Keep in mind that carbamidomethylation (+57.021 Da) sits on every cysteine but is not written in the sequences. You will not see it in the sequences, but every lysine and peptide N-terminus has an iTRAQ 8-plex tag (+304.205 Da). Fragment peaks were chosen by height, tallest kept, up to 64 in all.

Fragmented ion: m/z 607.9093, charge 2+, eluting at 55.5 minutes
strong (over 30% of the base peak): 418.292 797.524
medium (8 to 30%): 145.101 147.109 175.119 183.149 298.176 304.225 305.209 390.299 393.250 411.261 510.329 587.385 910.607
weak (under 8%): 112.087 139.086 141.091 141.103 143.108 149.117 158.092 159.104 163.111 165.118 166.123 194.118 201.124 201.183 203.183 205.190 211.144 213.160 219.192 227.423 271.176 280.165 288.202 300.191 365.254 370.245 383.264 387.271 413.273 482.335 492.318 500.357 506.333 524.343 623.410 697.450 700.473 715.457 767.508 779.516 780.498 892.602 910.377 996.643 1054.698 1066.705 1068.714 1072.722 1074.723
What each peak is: 175.12 y1; 288.20 y2; 387.27 y3; 500.36 y4; 587.39 y5; 700.47 y6; 797.52 y7; 418.29 b1; 715.46 b4; 158.09 y1-NH3; 271.18 y2-NH3; 370.25 y3-NH3; 779.52 y7-H2O; 780.50 y7-NH3; 697.45 b4-H2O; 390.30 a1; 183.15 internal PI-CO; 201.12 internal IS; 211.14 internal PI; 213.16 internal LV; 280.17 internal PIS-H2O; 298.18 internal PIS; 300.19 internal SLV; 411.26 internal PISL; 413.27 internal ISLV; 510.33 internal PISLV; 623.41 internal PISLVL; 112.09 immonium R-NH3
Likeliest peptide: IPISLVLR
Reliability: secure, 99%
Explained intensity: 62%
Bonds covered: 7 of 7
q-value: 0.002
Protein: Serine/threonine-protein kinase OSR1 (OXSR1, A0A8C2PLV4)
Residues: 433-440

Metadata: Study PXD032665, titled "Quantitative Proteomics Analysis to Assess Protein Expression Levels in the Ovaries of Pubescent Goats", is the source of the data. The sample originates from Capra hircus. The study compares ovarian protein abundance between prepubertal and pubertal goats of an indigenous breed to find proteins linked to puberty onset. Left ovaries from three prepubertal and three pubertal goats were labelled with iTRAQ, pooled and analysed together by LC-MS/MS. Sample details: strain: Anhui white goat; material: ovary; itraq mix: prepubertal and pubertal ovaries. The peptides come from proteins digested with trypsin. Acquisition was done on Q Exactive HF.